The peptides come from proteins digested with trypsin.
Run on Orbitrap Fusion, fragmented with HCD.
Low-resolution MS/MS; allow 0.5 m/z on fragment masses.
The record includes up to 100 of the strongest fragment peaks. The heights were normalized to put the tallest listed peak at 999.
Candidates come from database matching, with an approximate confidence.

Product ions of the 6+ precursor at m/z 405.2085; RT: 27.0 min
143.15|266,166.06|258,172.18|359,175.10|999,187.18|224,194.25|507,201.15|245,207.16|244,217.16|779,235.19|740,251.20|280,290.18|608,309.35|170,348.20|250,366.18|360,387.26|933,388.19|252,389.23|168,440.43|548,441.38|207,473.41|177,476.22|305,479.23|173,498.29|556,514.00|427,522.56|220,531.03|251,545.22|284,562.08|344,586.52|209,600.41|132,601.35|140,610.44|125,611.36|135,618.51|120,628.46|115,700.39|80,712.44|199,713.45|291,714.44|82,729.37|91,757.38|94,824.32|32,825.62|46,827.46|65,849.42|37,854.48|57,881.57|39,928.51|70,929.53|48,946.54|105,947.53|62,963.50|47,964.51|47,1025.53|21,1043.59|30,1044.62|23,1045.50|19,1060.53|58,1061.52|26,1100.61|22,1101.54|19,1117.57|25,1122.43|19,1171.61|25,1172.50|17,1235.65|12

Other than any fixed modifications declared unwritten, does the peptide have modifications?
Modifications to report: none.

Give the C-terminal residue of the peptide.
Arginine, written R.

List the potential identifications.
1) MIDLHPHLNTHGPPHTLQPDR | 99%

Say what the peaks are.
y_1 = 175.10, y_3 = 387.26, a_2 = 217.16, y_2 = 290.18, y_4-NH3 = 498.29, y_3 2+ = 194.25, b_19 3+ = 713.45, y_3 isotope = 388.19, y_9 2+ = 531.03, y_6-NH3 = 712.44, b_4 = 473.41, b_8 2+ = 479.23, y_5-NH3 = 611.36, b_16 3+ or y_16-H2O 3+ = 600.41, b_5 or y_5-H2O = 610.44, y_5 = 628.46, y_8-NH3 = 946.54, y_6 = 729.37, y_9 = 1060.53, y_8 = 963.50, y_9 isotope = 1061.52, y_10 = 1117.57, y_10-NH3 = 1100.61, y_10-NH3 isotope = 1101.54